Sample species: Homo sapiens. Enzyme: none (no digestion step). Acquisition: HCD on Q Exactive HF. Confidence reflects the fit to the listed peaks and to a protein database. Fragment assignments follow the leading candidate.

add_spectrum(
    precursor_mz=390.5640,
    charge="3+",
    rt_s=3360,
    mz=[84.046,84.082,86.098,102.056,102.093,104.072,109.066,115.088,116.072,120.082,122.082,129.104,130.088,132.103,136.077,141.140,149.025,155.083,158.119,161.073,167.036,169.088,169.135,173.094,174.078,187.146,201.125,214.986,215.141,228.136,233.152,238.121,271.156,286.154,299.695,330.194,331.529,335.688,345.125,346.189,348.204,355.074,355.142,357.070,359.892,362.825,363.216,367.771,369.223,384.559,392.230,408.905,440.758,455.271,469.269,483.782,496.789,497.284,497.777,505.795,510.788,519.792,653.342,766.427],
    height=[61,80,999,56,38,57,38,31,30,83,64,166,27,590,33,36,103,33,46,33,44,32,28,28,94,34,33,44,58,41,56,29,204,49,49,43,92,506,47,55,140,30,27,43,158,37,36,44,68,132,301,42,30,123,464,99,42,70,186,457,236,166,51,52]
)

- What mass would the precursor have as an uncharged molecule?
  1168.670 Da, where the mass equals 3 times (m/z − 1.00728).

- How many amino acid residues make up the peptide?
  The peptide has 10 residues.

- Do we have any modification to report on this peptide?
  Modifications to report: none.

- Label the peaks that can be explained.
  132.103 [y1 +L]; 233.152 [y2 +T]; 286.154 [b2 +RE]; 335.688 [b5(2+) +IRD]; 392.230 [b6(2+) +I]; 440.758 [b7(2+) +P]; 469.269 [b8(2+) +G]; 519.792 [b9(2+) +T]; 215.141 [y2-18]; 653.342 [b5-17]; 766.427 [b6-17]; 510.788 [b9-18(2+)]; 384.559 [precursor-18(3+)]; 155.083 [internal-PG]; 84.046 [immonium E-18]; 86.098 [immonium L/I]; 102.056 [immonium E]

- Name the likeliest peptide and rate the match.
  REIRDIPGTL, probability 99%

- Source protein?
  Ankyrin repeat domain-containing protein 50 (ANKRD50, Q9ULJ7), residues 321 to 330.